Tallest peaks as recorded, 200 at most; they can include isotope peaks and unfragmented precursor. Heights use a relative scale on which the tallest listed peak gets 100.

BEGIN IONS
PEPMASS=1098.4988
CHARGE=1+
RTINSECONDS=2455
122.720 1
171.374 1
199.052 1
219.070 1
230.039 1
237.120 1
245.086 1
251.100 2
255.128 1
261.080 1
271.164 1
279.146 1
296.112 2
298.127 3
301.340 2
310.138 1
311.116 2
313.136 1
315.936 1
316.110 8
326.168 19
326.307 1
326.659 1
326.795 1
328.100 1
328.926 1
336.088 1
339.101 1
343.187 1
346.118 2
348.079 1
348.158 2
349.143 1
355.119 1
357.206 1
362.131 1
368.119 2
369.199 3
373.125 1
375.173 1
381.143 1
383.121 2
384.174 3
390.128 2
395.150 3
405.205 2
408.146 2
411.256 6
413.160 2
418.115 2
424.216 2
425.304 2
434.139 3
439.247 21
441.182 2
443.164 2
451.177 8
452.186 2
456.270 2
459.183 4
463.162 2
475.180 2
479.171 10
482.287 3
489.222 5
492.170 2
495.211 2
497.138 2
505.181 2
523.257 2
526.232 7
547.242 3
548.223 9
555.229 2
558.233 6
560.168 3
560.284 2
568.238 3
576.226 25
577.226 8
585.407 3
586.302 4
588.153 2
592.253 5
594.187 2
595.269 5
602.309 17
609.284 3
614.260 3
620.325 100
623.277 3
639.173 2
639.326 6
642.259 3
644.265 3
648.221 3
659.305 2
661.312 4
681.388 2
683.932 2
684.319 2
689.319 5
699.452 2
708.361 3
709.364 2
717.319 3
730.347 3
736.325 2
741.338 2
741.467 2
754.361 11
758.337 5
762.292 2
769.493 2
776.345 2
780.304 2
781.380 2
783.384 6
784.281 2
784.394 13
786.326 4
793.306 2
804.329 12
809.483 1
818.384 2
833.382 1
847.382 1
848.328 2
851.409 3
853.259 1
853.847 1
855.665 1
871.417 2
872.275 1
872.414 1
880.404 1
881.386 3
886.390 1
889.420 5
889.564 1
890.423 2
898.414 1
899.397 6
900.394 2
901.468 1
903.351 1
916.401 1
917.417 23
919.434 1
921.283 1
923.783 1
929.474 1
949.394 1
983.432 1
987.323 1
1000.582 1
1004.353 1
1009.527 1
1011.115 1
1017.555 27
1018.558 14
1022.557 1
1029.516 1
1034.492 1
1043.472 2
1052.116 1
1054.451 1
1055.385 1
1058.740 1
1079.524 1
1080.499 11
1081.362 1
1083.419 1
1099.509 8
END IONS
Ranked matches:
- AEDYPIDLY [0.99]
PTMs: none
Molecular formula: C51H71N9O18
Mass error: -0.2 ppm
Cleavages seen: 7 of 8
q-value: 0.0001
Source protein: Integrin beta-1 (ITGB1, P05556)
Species: Homo sapiens
Observed mass: 1097.492 Da
Marked peaks:
316.110  b3
326.168  internal-PID
439.247  internal-PIDL
451.177  a4
452.186  a4+i
479.171  b4
489.222  internal-DYPI
505.181  internal-EDYP
548.223  a5
576.226  b5
577.226  b5+i
602.309  y5-H2O
620.325  y5
661.312  a6
689.319  b6
776.345  a7
783.384  y6
786.326  b7-H2O
804.329  b7
880.404  y7-H2O
889.420  a8
890.423  a8+i
898.414  y7
899.397  b8-H2O
900.394  b8-H2O+i
917.417  b8
1080.499  parent-H2O

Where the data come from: The sample was obtained from Homo sapiens. The sample: material: pleural effusion cells; clinical group: epithelioid malignant pleural mesothelioma; extract: HLA class I peptides (W6/32 immunoprecipitation). The workflow contained no protease digestion step. The instrument in this experiment was Bruker Daltonics timsTOF series.